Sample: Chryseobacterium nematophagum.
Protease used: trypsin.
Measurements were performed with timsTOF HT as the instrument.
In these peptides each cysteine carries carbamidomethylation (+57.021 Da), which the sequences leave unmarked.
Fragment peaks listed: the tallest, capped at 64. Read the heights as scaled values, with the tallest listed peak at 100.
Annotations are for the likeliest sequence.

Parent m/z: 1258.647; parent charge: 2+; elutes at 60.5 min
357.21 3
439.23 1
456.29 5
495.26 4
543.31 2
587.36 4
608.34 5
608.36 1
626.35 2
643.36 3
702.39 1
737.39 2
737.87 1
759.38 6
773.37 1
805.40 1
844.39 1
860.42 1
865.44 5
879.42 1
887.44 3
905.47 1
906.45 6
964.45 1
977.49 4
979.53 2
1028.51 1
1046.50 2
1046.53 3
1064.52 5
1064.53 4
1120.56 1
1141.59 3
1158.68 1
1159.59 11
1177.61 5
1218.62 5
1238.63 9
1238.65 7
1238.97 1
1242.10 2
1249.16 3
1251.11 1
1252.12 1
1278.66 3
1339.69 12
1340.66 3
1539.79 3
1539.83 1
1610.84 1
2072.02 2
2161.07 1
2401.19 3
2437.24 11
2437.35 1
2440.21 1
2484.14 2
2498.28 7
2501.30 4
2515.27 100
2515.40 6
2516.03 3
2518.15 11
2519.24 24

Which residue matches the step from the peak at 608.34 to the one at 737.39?
gap=129.05; residue=glutamate (E); residue mass=129.04

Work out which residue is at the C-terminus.
K, that is, lysine.

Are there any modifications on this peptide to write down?
No, there is none to report.

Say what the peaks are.
495.26 y4, 608.34 y5, 737.39 y6, 865.44 y8, 1141.59 y10, 1238.65 y11, 1339.69 y12, 1539.79 y14, 1610.84 y15, 357.21 b4, 456.29 b5, 543.31 b6, 759.38 b8, 906.45 b9, 977.49 b10, 1064.53 b11, 1177.61 b12, 1278.66 b13, 626.35 b7-H2O, 1046.53 b11-H2O, 1159.59 b12-H2O

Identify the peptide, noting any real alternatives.
TAALVSTDFASITPYLGAELGYQK [almost certain]

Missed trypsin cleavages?
No missed cleavages.